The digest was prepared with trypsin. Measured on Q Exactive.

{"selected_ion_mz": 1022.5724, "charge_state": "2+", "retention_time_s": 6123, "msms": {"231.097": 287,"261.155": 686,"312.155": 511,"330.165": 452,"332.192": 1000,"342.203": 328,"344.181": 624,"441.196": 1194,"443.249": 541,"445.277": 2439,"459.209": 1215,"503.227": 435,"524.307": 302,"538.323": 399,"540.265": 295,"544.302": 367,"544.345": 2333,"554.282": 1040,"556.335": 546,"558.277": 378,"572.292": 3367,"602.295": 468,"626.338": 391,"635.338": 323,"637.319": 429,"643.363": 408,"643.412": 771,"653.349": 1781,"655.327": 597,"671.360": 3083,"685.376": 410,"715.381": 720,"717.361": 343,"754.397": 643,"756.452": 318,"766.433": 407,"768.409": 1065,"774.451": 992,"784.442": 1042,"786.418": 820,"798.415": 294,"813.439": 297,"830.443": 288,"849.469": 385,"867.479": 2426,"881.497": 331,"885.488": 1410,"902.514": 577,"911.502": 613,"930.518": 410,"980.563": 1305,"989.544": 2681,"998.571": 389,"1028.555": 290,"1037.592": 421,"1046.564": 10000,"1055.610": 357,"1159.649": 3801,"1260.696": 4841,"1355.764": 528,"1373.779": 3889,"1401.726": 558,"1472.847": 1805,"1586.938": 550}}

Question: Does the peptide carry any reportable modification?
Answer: Nope.

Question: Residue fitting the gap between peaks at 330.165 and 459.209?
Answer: Spacing 129.044 -> glutamate (E), residue mass 129.043.

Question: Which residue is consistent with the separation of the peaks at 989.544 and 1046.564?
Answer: The difference is 57.020, which corresponds to glycine (G), residue mass 57.021.

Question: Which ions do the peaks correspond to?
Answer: 231.097 = internal TE; 261.155 = y(2); 312.155 = b(3)-H2O; 330.165 = b(3); 332.192 = y(3); 342.203 = internal ELV; 344.181 = internal LTE; 441.196 = b(4)-H2O; 443.249 = internal TELV; 445.277 = y(4); 459.209 = b(4); 544.345 = y(5); 554.282 = b(5)-H2O; 572.292 = b(5); 643.363 = a(6); 643.412 = y(6); 653.349 = b(6)-H2O; 671.360 = b(6); 756.452 = a(7); 766.433 = b(7)-H2O; 774.451 = y(7); 784.442 = b(7); 867.479 = b(8)-H2O; 885.488 = b(8); 902.514 = y(8); 980.563 = b(9)-H2O; 989.544 = y(9); 998.571 = b(9); 1028.555 = y(10)-H2O; 1037.592 = b(10)-H2O; 1046.564 = y(10); 1159.649 = y(11); 1260.696 = y(12); 1355.764 = y(13)-H2O; 1373.779 = y(13); 1401.726 = b(13); 1472.847 = y(14)

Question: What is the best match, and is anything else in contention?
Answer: DLTELVLTLGSQMVVLANK
Assignment confidence: 0.99

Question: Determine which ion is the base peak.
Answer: What appears at m/z 1046.564 is y(10), namely the last 10 residues (GSQMVVLANK), charge 1+.